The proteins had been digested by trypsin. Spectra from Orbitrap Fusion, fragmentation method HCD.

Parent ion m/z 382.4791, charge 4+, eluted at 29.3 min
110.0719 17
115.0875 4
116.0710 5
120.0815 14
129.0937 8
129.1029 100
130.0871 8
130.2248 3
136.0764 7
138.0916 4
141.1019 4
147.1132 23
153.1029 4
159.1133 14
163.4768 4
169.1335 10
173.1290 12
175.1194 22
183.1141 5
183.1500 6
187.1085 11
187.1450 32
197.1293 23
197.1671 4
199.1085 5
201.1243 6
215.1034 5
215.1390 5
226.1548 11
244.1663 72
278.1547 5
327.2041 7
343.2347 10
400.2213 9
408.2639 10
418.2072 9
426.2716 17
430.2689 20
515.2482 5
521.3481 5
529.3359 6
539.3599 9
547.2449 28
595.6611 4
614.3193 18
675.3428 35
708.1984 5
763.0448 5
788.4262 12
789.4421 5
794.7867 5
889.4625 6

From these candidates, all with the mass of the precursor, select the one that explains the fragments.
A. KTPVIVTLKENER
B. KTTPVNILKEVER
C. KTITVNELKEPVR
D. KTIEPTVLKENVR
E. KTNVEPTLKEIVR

A, that is, KTPVIVTLKENER. The matched b and y ions number 9 for A, 1 for B, 2 for C, 2 for D and 1 for E.

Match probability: 98%
Annotation: 675.3428 is y5 | 547.2449 is y4 | 175.1194 is y1 | 426.2716 is b4 | 788.4262 is y6 | 343.2347 is int. TLK | 408.2639 is b4-H2O | 539.3599 is b5 | 418.2072 is y3 | 327.2041 is b3 | 889.4625 is y7 | 521.3481 is b5-H2O